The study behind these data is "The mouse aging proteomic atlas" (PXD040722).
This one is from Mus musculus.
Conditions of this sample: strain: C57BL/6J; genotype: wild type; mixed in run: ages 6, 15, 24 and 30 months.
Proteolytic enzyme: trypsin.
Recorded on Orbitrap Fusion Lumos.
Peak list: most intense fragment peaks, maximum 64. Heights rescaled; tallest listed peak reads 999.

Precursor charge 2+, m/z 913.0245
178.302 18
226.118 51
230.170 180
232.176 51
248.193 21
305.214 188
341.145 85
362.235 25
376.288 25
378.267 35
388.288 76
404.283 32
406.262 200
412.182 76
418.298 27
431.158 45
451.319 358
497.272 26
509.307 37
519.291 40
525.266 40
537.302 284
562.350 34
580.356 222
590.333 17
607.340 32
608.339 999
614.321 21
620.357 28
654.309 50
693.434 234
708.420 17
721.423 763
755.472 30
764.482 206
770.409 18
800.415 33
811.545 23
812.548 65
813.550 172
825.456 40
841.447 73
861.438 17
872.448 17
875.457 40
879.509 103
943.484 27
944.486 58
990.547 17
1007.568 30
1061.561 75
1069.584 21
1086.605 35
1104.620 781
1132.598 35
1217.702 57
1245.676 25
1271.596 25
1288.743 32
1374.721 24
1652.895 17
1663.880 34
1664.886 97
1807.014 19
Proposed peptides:
- [+304.2071]-TMAIPQDALEK[+304.2071] (0.99)
Modified residues: a TMTpro tag on the N-terminus and a TMTpro tag on K11
Calculated monoisotopic mass: 1824.0312 Da
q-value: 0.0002
Protein match: Acyl-CoA dehydrogenase family member 10 (Acad10, Q8K370)
Protein positions: 262-272
Measured neutral mass: 1824.034 Da
Order not fixed by the main ion series: none
Fragment ions: y1 451.319 | y2 580.356 | y4 764.482 | y5 879.509 | y6 1007.568 | y7 1104.620 | y8 1217.702 | y9 1288.743 | b1 406.262 | b2 537.302 | b3 608.339 | b4 721.423 | b7 1061.561 | b8 1132.598 | b9 1245.676 | b10 1374.721 | y2-H2O 562.350 | y6-NH3 990.547 | y7-H2O 1086.605 | b2-H2O 519.291 | b3-H2O 590.333 | a1 378.267 | a2 509.307 | int PQ 226.118 | int PQD 341.145 | int PQDA 412.182 | int PQDAL 525.266 | int PQDALE 654.309 | tag ion 305.214